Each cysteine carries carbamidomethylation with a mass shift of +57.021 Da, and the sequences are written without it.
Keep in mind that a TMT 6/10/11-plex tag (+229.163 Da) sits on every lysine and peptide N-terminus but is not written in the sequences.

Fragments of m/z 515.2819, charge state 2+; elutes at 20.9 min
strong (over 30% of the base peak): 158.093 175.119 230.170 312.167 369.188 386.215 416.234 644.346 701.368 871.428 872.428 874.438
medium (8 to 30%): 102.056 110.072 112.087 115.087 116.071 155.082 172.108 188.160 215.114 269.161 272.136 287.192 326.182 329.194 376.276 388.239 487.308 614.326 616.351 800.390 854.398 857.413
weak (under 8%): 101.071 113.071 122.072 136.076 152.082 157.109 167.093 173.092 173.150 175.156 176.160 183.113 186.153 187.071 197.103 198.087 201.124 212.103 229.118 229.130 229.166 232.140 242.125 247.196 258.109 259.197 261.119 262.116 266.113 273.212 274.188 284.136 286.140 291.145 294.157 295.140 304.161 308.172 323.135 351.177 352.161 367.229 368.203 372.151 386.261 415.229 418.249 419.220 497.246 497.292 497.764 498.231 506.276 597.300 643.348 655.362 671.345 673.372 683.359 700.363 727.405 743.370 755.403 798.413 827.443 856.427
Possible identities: {"GEVEGPGR": "firm, 99%"}
Mods: only the fixed ones; Chemical formula: C40[13C]4H73N12[15N]O15; Calculated mass: 1028.5454 Da; Precursor error: +3.8 ppm; Explained intensity: 65%; Cleavages seen: 6 of 7; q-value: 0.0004; Protein match: Periaxin (Prx, O55103); Location: 894-901; Observed mass: 1028.549 Da; Order not fixed by the main ion series: V3-E4
Ion assignments:
  175.119 y1
  232.140 y2
  329.194 y3
  386.215 y4
  614.326 y6
  743.370 y7
  287.192 b1
  416.234 b2
  644.346 b4
  701.368 b5
  798.413 b6
  157.109 y1-H2O
  158.093 y1-NH3
  215.114 y2-NH3
  312.167 y3-NH3
  368.203 y4-H2O
  369.188 y4-NH3
  497.246 y5-H2O
  498.231 y5-NH3
  597.300 y6-NH3
  497.292 b3-H2O
  683.359 b5-H2O
  259.197 a1
  388.239 a2
  487.308 a3
  616.351 a4
  673.372 a5
  506.276 p-H2O^2+
  155.082 internal GP
  187.071 internal EG
  201.124 internal EV-CO
  212.103 internal GPG
  229.118 internal EV
  286.140 internal VEG
  102.056 imm(E)
  112.087 imm(R-NH3)
  230.170 intact tag

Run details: Biological source: Mus musculus. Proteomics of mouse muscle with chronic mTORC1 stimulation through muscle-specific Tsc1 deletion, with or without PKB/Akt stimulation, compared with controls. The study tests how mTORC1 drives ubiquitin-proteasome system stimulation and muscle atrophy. Conditions of this sample: material: skeletal muscle. enzyme=trypsin. MS/MS acquired on Q Exactive HF.